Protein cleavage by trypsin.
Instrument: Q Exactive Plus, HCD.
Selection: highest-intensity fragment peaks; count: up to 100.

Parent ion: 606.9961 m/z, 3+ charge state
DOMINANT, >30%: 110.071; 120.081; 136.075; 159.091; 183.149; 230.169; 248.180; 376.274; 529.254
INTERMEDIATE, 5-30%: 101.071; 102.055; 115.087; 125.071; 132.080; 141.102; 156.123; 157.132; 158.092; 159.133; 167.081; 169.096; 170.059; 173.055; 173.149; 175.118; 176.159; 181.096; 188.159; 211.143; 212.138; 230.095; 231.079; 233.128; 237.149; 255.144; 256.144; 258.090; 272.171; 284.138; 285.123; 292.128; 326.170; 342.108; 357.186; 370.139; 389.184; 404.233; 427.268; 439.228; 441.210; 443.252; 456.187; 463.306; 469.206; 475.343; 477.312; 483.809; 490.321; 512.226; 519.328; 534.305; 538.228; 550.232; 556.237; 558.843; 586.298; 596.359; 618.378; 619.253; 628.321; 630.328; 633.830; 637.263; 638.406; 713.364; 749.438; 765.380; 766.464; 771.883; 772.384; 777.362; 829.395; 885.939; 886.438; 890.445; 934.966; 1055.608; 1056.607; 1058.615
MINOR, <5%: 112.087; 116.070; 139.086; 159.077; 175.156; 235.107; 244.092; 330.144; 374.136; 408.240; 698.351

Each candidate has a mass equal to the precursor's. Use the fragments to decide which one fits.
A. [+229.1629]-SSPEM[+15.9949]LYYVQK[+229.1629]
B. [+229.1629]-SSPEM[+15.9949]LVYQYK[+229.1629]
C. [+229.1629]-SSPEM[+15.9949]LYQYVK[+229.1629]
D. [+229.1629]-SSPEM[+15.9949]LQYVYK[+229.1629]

C: [+229.1629]-SSPEM[+15.9949]LYQYVK[+229.1629]. Matched b and y ion counts: 6 for A, 5 for B, 8 for C and 6 for D.

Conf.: 99%
Marked peaks: 376.274: y1 | 475.343: y2 | 638.406: y3 | 766.464: y4 | 404.233: b2 | 630.328: b4 | 777.362: b5 | 890.445: b6 | 749.438: y4-NH3 | 713.364: b5-CH4SO | 101.071: Imm-Q | 102.055: Imm-E | 136.075: Imm-Y | 230.169: cleaved tag